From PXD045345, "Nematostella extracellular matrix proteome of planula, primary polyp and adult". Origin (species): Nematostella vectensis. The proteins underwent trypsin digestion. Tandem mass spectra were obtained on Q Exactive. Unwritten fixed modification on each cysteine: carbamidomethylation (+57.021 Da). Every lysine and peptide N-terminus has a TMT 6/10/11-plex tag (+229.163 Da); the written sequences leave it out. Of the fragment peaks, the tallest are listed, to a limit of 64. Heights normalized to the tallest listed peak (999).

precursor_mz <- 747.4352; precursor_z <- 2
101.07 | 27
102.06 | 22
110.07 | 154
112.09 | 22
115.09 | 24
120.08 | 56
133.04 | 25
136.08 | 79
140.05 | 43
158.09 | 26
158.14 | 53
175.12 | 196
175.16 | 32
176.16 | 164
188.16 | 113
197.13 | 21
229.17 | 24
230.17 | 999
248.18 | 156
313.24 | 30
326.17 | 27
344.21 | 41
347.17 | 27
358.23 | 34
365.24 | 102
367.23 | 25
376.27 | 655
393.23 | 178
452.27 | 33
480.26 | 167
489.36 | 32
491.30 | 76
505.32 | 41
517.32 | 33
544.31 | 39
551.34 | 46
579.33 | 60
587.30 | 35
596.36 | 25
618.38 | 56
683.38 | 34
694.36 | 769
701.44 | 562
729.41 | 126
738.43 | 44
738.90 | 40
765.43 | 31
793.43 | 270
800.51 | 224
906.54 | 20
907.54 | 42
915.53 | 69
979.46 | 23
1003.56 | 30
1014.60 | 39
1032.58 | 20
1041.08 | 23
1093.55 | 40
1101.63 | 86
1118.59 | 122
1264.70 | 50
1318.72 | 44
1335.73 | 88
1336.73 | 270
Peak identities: y1 = 376.27; y2 = 491.30; y4 = 701.44; y5 = 800.51; y6 = 915.53; y7 = 1014.60; y8 = 1101.63; b1 = 393.23; b2 = 480.26; b3 = 579.33; b4 = 694.36; b5 = 793.43; b7 = 1003.56; b8 = 1118.59; a1 = 365.24; a2 = 452.27; a3 = 551.34; a5 = 765.43; precursor-H2O++ = 738.43; internal VP = 197.13; internal PLD = 326.17; imm(Y) = 136.08; tag ion = 230.17
Matches:
* YSVDVPLDK (prob. 99%)
Chemical formula: C63[13C]8H114N12[15N]2O20
Error: +1.0 ppm
Organism: Nematostella vectensis
Stretches of unproven order: P6-L7